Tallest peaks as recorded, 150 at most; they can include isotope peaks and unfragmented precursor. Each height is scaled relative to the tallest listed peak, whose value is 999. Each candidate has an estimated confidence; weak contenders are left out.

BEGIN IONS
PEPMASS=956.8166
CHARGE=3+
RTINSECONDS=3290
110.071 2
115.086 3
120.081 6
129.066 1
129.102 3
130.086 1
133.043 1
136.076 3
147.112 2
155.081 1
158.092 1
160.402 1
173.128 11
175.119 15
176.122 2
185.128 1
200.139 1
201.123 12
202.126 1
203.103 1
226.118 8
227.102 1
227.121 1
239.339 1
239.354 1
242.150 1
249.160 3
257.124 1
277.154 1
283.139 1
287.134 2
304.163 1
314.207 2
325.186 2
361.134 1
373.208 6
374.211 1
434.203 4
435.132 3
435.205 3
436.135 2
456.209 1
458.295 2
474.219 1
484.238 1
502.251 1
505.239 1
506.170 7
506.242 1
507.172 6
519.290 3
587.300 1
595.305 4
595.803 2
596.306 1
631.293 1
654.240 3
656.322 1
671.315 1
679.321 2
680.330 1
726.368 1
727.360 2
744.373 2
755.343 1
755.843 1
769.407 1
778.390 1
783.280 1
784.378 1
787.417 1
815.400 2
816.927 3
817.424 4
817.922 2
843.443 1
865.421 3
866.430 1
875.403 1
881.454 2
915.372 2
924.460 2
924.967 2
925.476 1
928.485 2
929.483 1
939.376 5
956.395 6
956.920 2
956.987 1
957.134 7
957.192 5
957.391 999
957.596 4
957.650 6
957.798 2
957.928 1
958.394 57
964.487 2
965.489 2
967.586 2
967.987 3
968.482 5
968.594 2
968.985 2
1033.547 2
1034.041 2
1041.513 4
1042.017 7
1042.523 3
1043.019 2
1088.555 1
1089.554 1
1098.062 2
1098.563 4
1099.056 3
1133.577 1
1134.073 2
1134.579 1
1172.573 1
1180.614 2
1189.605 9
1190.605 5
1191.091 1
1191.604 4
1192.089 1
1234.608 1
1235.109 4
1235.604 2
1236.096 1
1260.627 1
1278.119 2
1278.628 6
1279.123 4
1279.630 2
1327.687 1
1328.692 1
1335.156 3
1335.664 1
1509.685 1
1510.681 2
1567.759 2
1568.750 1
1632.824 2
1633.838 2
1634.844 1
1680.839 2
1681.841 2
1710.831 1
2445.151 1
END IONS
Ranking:
- SLLSSDALFSSGAPHAFHSIVLEEPEK	0.99
Molecular formula: C129H198N32O42; Monoisotopic mass: 2867.4341 Da; Explained intensity: 10%; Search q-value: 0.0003
Annotation: y1 +K 147.112, y3 +PE 373.208, y4 +E 502.251, y5 +E 631.293, y6 +L 744.373, y7 +V 843.443, y10 +HSI 1180.614, y11 +F 1327.687, y14 +PHA 1632.824, y14²⁺ 816.927, y17²⁺ +SGA 924.460, y18²⁺ +S 967.987, y19²⁺ +F 1041.513, y20²⁺ +L 1098.062, y21²⁺ +A 1133.577, y22²⁺ +D 1191.091, y23²⁺ +S 1234.608, y24²⁺ +S 1278.119, b2 +SL 201.123, b3 +L 314.207, b8 787.417, y1-H2O 129.102, y1-NH3 130.086, y4-H2O 484.238, y6-H2O 726.368, y20-NH3²⁺ 1089.554, b7-H2O 656.322, b8-H2O 769.407, a2 173.128, int(GAP) 226.118, int(SSDA) 361.134, immonium H 110.071, immonium F 120.081, b2 iso1 202.126, int(GAP) iso1 227.121, y3 iso1 374.211, y14²⁺ iso1 817.424, y14²⁺ iso2 817.922, y17²⁺ iso1 924.967, y17²⁺ iso2 925.476, y18²⁺ iso1 968.482, y18²⁺ iso2 968.985, y19²⁺ iso1 1042.017, y19²⁺ iso2 1042.523, y19²⁺ iso3 1043.019, y20²⁺ iso1 1098.563, y20²⁺ iso2 1099.056, y21²⁺ iso1 1134.073, y21²⁺ iso2 1134.579, y24²⁺ iso1 1278.628, y24²⁺ iso2 1279.123, y24²⁺ iso3 1279.630, y11 iso1 1328.692, y14 iso1 1633.838, y14 iso2 1634.844
Probable second peptide in the scan: IYQTATHLPRVC[Carbamidomethyl]NIPQVSIC[Carbamidomethyl]PFQK [z=3] - b2 277.154, y4 519.290, y5 679.321, b7 815.400, b8 928.485

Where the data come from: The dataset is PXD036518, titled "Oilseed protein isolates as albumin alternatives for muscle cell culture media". Sample conditions: organism: Brassica napus; material: rapeseed protein isolate; extract: alkaline extraction, acid precipitation, soluble at pH 7.2, ultrafiltration 3 kDa. Protease used: trypsin. Instrument: Orbitrap Exploris 480, HCD.